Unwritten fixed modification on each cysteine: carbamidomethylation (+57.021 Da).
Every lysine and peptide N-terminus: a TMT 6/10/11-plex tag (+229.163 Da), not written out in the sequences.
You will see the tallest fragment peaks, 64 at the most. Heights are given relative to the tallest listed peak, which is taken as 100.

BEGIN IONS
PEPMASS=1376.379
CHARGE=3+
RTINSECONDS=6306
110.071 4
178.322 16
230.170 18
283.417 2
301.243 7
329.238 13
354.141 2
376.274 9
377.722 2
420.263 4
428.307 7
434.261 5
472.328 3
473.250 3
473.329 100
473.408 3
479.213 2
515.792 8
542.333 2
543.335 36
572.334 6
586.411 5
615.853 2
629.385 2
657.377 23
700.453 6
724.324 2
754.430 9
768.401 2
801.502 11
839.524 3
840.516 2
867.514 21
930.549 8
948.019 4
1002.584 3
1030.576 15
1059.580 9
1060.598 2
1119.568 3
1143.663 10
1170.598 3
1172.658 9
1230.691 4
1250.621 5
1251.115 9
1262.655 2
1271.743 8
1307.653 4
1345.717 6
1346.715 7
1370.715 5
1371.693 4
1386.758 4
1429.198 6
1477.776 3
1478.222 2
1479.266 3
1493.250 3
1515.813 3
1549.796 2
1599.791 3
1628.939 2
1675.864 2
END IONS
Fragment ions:
110.071	imm H
230.170	cleaved tag
301.243	a1
329.238	b1
354.141	int ESH
376.274	y1
428.307	b2
473.329	y2
479.213	int YLSD
543.335	b3
586.411	y3
629.385	a4
657.377	b4
700.453	y4
754.430	b5
801.502	y5
839.524	a6
867.514	b6
930.549	y6
1002.584	a7
1030.576	b7
1059.580	y7
1119.568	y18 2+
1143.663	b8
1172.658	y8
1230.691	b9
1250.621	b22 2+
1251.115	b22 2+ isotope
1271.743	y9
1345.717	b10
1346.715	b10 isotope
1370.715	prec-NH3 3+
1386.758	y10
1478.222	b26 2+
1675.864	b14
Possible peptides: {"VVDNPIYLSDMGAALTGAESHELQDVLEETNIPK": "high"}
Modifications: only the fixed ones
Formula: C175[13C]8H294N42[15N]2O61S
Explained intensity: 78%
Cleavages seen: 23 of 33
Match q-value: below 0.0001
Neutral mass: 4126.115 Da
Stretches of unproven order: M11-A14, L15-T16, G17-E22, L23-Q24

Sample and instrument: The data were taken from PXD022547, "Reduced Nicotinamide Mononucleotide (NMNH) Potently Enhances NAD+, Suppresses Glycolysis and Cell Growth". Sample origin: Homo sapiens. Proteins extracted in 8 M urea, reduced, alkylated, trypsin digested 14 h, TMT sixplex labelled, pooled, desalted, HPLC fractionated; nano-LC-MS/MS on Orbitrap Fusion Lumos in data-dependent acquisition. Protein digestion was performed with trypsin. Acquired on Orbitrap Fusion Lumos with HCD.